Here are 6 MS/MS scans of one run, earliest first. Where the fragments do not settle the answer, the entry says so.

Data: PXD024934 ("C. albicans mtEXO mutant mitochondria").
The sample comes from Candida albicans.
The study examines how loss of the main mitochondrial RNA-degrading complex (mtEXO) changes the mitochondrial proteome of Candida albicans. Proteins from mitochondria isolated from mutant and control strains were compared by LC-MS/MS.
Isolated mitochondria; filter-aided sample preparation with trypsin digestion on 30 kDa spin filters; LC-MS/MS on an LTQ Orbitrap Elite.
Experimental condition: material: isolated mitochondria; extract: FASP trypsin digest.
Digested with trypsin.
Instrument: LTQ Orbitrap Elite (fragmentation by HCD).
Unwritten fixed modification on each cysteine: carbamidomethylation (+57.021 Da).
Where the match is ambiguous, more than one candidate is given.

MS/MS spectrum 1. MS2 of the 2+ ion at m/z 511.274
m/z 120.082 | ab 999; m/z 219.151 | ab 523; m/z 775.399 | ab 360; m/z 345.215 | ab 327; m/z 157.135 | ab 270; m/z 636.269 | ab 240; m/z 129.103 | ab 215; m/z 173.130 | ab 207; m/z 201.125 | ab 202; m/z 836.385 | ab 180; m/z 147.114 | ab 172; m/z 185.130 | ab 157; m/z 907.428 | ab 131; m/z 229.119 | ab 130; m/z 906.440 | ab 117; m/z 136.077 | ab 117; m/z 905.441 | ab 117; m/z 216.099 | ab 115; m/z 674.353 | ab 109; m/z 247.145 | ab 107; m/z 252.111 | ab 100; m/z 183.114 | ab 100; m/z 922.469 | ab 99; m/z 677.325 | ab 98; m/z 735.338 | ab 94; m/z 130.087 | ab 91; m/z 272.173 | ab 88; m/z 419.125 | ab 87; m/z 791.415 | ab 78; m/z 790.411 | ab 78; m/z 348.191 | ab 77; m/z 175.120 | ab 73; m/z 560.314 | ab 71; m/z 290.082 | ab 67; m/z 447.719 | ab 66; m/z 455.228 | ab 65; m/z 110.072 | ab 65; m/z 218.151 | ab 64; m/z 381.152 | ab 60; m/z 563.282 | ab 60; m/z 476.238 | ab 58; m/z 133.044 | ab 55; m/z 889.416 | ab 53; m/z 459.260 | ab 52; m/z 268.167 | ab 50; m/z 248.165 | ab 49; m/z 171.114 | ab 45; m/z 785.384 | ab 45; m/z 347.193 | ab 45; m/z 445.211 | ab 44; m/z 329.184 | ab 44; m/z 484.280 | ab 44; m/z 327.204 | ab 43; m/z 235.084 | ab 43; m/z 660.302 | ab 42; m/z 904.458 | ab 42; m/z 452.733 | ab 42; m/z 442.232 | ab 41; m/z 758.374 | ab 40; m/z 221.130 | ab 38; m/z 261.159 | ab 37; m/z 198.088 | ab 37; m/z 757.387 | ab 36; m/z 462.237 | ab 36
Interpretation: VFTNTNPTK
Assignment confidence: almost certain
Species: Candida albicans
Fragment assignments: 120.082 is immonium F, 129.103 is y1-H2O+, 130.087 is y1-NH3+, 147.114 is y1+, 198.088 is TN-H2O internal, 216.099 is TN internal, 219.151 is a2+, 221.130 is y4-H2O++, 247.145 is b2+, 248.165 is y2+, 327.204 is y3-H2O+, 345.215 is y3+, 348.191 is b3+, 442.232 is y4-NH3+, 445.211 is b4-NH3+, 452.733 is y8-H2O++, 459.260 is y4+, 462.237 is b4+, 560.314 is y5+, 563.282 is b5+, 660.302 is b6-NH3+, 674.353 is y6+, 677.325 is b6+, 757.387 is y7-H2O+, 758.374 is y7-NH3+, 775.399 is y7+, 904.458 is y8-H2O+, 905.441 is y8-NH3+, 906.440 is y8-NH3+ 13C, 922.469 is y8+
Probable second peptide in the scan: LATVCEEAK (2+), giving 185.130 is b2+, 218.151 is y2+, 347.193 is y3+, 476.238 is y4+, 636.269 is y5+, 735.338 is y6+, 836.385 is y7+, 907.428 is y8+

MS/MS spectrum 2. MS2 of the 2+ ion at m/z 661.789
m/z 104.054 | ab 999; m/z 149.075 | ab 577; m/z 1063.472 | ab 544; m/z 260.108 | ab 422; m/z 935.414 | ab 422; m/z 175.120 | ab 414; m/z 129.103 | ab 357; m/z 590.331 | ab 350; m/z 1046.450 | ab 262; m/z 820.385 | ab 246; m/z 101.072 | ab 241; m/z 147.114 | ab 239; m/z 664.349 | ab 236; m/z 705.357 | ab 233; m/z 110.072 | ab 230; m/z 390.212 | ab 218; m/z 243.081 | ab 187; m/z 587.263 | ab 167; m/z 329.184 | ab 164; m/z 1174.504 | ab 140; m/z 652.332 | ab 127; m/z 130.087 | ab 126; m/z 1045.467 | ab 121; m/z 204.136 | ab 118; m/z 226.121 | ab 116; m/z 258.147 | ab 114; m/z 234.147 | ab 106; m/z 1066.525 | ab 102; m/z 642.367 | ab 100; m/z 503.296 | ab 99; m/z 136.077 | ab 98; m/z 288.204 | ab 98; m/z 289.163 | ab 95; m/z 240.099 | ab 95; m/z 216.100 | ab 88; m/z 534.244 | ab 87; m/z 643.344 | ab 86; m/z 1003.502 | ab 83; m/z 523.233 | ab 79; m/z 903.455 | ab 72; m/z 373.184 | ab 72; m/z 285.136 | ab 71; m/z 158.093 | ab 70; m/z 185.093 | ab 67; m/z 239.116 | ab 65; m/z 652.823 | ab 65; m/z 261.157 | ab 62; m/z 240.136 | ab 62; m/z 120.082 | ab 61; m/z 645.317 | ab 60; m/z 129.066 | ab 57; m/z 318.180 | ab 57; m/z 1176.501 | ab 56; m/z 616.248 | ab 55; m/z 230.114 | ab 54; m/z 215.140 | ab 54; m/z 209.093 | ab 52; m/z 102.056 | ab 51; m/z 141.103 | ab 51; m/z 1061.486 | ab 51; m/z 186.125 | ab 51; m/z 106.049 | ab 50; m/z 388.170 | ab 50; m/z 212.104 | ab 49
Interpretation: MQQDDDSLTNR
Assignment confidence: almost certain
Species: Candida albicans
Fragment assignments: 101.072 is immonium Q, 104.054 is immonium M, 158.093 is y1-NH3+, 175.120 is y1+, 215.140 is LT internal, 216.100 is TN internal, 243.081 is b2-NH3+, 260.108 is b2+, 289.163 is y2+, 329.184 is LTN internal, 373.184 is y3-NH3+, 388.170 is b3+, 390.212 is y3+, 503.296 is y4+, 523.233 is y9-H2O++, 587.263 is y10-H2O++, 590.331 is y5+, 705.357 is y6+, 820.385 is y7+, 935.414 is y8+, 1045.467 is y9-H2O+, 1046.450 is y9-NH3+, 1063.472 is y9+, 1174.504 is y10-NH3+

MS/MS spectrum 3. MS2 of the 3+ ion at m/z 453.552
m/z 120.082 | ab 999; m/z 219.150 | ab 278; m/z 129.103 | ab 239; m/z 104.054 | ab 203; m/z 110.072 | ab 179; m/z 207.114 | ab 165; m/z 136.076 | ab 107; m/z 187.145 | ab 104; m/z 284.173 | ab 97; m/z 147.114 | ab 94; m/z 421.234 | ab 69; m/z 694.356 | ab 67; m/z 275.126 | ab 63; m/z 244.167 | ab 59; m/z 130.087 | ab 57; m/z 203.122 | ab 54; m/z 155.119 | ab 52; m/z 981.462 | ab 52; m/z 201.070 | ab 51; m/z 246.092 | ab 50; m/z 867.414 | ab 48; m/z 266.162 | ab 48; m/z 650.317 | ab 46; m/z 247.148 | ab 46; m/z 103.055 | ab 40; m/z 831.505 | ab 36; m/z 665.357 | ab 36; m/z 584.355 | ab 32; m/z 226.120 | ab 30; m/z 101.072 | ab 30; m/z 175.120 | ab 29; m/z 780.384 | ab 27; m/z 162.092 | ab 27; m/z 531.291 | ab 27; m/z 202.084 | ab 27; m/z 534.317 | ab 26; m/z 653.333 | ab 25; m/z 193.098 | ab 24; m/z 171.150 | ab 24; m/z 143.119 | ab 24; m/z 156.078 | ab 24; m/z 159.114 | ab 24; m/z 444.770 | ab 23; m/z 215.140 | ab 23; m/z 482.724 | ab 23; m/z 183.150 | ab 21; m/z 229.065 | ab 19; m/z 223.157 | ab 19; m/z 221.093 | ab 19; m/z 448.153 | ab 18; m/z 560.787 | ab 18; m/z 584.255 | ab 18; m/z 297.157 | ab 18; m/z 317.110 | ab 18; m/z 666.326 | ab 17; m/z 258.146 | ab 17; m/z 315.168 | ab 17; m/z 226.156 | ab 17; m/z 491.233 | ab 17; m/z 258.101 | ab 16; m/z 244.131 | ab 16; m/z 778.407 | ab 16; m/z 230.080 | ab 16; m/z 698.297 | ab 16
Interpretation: FVMNSDMIHHK
Assignment confidence: almost certain
Species: Candida albicans
Fragment assignments: 104.054 is immonium M, 110.072 is immonium H, 120.082 is immonium F, 129.103 is y1-H2O+, 130.087 is y1-NH3+, 147.114 is y1+, 202.084 is NS internal, 219.150 is a2+, 246.092 is MN internal, 247.148 is b2+, 266.162 is y2-H2O+, 275.126 is HH internal, 284.173 is y2+, 317.110 is NSD internal, 421.234 is y3+, 448.153 is MNSD internal, 482.724 is y8-NH3++, 491.233 is y8++, 534.317 is y4+, 665.357 is y5+, 780.384 is y6+, 867.414 is y7+, 981.462 is y8+

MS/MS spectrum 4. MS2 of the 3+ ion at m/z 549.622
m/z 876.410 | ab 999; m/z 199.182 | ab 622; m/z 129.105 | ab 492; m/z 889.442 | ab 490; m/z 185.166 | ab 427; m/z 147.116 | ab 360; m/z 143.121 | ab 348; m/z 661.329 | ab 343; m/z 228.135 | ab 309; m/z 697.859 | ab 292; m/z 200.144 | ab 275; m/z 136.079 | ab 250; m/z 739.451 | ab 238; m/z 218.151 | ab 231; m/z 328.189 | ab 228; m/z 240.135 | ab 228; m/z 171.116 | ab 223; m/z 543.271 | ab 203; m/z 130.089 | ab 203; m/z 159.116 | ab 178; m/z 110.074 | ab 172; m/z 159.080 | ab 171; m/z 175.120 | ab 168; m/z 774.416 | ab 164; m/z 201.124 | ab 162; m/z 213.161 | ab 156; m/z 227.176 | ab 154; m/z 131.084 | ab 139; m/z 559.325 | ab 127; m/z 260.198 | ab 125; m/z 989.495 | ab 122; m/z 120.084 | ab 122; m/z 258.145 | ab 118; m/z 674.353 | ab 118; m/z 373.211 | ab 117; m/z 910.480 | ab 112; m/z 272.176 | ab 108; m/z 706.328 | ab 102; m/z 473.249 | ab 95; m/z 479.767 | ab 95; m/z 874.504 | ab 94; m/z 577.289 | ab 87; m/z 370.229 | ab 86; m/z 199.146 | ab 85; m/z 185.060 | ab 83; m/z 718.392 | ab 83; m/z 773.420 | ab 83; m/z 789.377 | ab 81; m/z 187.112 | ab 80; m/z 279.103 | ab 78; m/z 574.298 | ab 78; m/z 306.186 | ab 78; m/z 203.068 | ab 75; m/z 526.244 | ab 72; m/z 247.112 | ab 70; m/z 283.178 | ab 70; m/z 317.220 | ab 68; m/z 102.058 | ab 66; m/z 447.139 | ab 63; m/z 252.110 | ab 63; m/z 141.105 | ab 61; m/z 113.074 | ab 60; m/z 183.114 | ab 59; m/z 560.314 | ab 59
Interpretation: KYNHIATLTDDDLK
Assignment confidence: about even
Fragment assignments: 110.074 is immonium H, 260.198 is y2+, 526.244 is b4-NH3+, 543.271 is b4+, 706.328 is y6+

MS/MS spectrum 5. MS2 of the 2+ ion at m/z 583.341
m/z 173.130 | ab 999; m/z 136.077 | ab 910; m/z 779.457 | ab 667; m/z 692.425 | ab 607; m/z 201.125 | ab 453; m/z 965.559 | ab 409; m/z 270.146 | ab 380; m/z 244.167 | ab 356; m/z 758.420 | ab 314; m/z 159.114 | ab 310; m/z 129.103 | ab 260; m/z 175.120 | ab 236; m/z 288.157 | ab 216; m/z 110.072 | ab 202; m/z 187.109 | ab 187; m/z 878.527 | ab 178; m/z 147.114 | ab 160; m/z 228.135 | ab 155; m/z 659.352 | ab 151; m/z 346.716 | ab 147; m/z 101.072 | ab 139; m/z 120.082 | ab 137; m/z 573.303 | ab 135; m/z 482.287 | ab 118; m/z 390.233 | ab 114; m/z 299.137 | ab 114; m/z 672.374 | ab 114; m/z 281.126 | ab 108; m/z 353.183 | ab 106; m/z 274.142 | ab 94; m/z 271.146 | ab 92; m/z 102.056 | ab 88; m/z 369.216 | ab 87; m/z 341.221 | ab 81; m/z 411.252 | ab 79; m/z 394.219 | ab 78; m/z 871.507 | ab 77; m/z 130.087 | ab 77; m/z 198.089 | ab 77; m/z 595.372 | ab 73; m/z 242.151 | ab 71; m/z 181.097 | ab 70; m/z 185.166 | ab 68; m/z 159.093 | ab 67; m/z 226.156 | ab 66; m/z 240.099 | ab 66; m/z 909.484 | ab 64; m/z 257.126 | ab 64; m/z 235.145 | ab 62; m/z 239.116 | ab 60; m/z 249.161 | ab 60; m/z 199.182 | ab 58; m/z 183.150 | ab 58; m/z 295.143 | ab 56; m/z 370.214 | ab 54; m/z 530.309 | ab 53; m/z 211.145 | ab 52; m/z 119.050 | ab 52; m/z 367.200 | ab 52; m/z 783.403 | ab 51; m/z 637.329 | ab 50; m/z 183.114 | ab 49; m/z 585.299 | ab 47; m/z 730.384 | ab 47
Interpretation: SLSVSPLAHVR
Assignment confidence: almost certain
Species: Candida albicans
Fragment assignments: 110.072 is immonium H, 159.114 is SV-CO internal, 173.130 is a2+, 175.120 is y1+, 183.114 is b2-H2O+, 183.150 is PL-CO internal, 187.109 is SV internal, 201.125 is b2+, 211.145 is PL internal, 270.146 is b3-H2O+, 274.142 is SVS internal, 288.157 is b3+, 346.716 is y6++, 369.216 is b4-H2O+, 390.233 is y7++, 394.219 is y3-NH3+, 411.252 is y3+, 482.287 is y4+, 595.372 is y5+, 692.425 is y6+, 779.457 is y7+, 878.527 is y8+, 965.559 is y9+

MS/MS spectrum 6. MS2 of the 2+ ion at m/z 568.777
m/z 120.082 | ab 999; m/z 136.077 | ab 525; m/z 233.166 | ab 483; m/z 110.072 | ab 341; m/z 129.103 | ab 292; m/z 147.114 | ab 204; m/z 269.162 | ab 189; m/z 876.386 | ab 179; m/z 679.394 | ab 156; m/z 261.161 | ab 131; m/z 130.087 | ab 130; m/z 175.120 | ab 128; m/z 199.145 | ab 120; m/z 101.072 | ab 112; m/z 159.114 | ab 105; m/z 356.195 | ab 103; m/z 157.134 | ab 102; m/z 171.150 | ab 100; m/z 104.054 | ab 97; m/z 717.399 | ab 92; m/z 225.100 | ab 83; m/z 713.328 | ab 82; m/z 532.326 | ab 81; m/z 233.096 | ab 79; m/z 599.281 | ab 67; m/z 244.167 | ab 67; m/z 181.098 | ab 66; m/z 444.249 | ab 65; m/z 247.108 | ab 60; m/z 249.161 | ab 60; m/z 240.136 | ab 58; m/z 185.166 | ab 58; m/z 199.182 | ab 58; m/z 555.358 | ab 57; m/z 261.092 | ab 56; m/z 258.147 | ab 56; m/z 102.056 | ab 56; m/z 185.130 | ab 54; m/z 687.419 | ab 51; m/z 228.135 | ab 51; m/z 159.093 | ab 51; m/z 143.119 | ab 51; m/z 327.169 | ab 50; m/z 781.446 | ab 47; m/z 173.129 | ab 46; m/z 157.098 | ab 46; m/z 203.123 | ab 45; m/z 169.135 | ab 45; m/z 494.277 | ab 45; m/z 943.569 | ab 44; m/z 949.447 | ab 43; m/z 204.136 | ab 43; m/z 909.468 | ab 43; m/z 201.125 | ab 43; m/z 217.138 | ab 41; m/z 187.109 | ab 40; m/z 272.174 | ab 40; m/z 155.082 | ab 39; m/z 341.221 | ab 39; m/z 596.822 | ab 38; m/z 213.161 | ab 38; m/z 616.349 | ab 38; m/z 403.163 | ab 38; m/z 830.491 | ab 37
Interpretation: FLYNDQSHL
Assignment confidence: almost certain
Species: Candida albicans
Fragment assignments: 101.072 is immonium Q, 110.072 is immonium H, 120.082 is immonium F, 136.077 is immonium Y, 225.100 is SH internal, 233.166 is a2+, 261.161 is b2+, 269.162 is y2+, 356.195 is y3+, 599.281 is y5+, 713.328 is y6+, 876.386 is y7+